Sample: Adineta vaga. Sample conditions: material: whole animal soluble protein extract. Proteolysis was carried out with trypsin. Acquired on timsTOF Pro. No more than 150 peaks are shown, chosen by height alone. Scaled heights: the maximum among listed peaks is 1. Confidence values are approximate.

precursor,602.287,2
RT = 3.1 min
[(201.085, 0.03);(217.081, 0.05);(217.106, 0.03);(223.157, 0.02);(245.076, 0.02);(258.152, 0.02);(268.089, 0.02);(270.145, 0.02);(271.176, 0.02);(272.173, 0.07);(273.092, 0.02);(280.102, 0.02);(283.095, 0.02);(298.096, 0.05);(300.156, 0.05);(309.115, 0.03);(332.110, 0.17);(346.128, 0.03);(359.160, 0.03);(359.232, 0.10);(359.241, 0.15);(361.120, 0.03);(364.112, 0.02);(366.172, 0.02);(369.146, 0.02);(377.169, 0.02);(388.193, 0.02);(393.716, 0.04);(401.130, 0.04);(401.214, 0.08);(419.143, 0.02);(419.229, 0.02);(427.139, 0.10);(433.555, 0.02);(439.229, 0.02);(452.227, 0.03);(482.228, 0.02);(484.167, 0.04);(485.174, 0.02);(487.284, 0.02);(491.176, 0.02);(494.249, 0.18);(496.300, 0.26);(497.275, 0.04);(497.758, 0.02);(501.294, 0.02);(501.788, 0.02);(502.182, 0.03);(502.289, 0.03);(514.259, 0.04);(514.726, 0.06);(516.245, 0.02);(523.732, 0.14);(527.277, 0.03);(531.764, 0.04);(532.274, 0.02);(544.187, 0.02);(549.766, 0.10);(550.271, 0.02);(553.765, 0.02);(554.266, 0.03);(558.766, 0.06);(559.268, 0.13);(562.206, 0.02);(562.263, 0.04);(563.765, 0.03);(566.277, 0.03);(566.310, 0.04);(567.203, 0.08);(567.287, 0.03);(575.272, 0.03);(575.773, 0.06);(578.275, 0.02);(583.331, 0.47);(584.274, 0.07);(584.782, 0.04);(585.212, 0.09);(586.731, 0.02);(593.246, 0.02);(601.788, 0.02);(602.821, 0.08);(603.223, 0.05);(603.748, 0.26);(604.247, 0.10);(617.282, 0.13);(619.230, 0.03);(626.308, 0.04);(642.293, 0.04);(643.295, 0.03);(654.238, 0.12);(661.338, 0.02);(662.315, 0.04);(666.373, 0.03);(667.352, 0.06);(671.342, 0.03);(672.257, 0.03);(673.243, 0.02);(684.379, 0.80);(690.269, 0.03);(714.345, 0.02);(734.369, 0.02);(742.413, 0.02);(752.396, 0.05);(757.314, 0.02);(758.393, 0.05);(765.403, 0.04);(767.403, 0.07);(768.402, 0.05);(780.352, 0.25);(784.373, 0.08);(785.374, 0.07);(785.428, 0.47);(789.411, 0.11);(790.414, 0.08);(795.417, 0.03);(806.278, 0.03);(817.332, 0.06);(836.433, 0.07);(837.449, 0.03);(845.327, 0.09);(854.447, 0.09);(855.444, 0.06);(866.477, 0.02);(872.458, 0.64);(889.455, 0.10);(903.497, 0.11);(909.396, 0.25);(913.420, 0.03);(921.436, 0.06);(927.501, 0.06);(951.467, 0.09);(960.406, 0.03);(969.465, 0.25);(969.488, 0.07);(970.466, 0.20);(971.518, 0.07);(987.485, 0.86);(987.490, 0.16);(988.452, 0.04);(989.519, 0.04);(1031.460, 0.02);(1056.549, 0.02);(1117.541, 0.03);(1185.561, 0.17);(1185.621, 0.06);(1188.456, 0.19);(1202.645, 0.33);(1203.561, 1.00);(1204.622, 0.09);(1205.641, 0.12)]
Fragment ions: 359.241 = y3 | 496.300 = y4 | 583.331 = y5 | 684.379 = y6 | 785.428 = y7 | 872.458 = y8 | 987.485 = y9 | 494.249 = y9^2+ | 558.766 = y10^2+ | 217.081 = b2 | 332.110 = b3 | 419.143 = b4 | 845.327 = b8 | 566.310 = y5-17 | 666.373 = y6-18 | 667.352 = y6-17 | 854.447 = y8-18 | 549.766 = y10-18^2+ | 401.130 = b4-18 | 502.182 = b5-18 | 817.332 = a8 | 1203.561 = precursor | 245.076 = internal ED | 377.169 = internal STTS | 439.229 = internal TSHL | 550.271 = y10-18^2+ isotope | 855.444 = y8-18 isotope
Rank 1: SEDSTTSHLAR - 99%
Modified residues: none
Calculated mass: 1202.5527 Da
Explained intensity: 45%
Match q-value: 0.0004
Order not fixed by the main ion series: L9-R11